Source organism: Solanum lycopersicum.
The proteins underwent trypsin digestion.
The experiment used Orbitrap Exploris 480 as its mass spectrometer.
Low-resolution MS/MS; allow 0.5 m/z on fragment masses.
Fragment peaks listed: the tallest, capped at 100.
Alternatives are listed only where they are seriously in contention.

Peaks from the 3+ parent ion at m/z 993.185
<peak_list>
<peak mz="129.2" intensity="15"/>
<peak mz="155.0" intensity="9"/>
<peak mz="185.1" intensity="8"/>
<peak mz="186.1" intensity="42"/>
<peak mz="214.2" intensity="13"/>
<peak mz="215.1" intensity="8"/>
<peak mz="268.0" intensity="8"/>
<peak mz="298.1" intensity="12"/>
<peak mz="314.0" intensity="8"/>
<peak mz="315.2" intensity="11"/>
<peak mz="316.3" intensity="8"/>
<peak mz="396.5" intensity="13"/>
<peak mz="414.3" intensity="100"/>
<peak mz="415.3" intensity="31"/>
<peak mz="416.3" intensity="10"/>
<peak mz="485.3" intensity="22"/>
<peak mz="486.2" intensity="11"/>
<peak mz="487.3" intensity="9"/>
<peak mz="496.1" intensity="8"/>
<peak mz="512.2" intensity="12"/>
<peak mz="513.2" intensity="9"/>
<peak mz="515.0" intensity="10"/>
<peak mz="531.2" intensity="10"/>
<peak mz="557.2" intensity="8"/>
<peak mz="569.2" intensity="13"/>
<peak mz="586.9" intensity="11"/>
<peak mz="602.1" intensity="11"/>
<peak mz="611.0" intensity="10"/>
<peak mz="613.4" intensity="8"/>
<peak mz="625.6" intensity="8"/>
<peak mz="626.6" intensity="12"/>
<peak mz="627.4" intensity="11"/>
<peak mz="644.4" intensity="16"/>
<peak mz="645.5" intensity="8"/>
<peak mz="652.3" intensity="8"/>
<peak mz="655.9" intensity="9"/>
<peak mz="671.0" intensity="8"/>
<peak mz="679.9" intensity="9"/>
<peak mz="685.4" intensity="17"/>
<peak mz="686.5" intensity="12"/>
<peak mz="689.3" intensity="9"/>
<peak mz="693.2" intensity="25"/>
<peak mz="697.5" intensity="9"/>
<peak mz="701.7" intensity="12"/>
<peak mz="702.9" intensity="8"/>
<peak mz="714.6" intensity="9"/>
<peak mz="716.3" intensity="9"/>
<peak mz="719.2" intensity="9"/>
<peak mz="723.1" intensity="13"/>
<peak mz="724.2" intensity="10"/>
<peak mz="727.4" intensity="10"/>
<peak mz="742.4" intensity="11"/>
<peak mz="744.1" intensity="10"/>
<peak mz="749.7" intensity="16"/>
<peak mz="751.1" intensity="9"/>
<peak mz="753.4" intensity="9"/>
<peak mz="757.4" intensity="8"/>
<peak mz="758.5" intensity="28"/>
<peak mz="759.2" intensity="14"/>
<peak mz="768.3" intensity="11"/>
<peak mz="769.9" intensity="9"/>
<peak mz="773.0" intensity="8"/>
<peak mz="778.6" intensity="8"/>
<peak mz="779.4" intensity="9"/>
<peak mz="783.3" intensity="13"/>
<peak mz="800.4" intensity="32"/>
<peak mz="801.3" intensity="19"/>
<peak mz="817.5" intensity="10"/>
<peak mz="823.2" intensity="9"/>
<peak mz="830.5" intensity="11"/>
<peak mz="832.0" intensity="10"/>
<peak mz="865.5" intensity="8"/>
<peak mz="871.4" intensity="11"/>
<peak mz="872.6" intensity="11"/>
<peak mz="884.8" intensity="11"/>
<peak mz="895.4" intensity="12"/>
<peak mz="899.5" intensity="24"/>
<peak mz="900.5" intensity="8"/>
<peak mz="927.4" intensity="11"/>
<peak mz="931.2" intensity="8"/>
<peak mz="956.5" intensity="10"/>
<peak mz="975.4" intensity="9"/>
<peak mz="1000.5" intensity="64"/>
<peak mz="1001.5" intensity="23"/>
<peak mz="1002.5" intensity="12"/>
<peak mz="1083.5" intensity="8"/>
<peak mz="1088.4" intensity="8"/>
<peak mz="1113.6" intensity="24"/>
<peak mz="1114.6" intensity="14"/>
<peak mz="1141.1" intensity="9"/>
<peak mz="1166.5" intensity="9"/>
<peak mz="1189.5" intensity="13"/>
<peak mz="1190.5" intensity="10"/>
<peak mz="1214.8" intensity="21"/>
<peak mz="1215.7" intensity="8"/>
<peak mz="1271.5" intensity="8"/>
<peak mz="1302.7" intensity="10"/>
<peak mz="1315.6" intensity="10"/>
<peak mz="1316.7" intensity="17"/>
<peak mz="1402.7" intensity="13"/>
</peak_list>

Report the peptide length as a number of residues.
28 residues.

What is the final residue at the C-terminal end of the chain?
K = lysine.

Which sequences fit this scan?
NVTTDIKVDTNSNLFTTITVDEAAPGLK (99%)

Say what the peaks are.
y4 414.3
y5 485.3
y7 685.4
y8 800.4
y9 899.5
y10 1000.5
y11 1113.6
y12 1214.8
y13 1315.6
b2 214.2
b3 315.2
b5 531.2
b6 644.4
b8 871.4
b13 1402.7
b14++ 758.5
b15++ 832.0
y1-H2O 129.2
b3-NH3 298.1
b12-NH3 1271.5
a2 186.1
y4 isotope 415.3
b6 isotope 645.5
y8 isotope 801.3
y9 isotope 900.5
y10 isotope 1001.5
y11 isotope 1114.6
y12 isotope 1215.7

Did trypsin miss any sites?
1 skipped, after K7.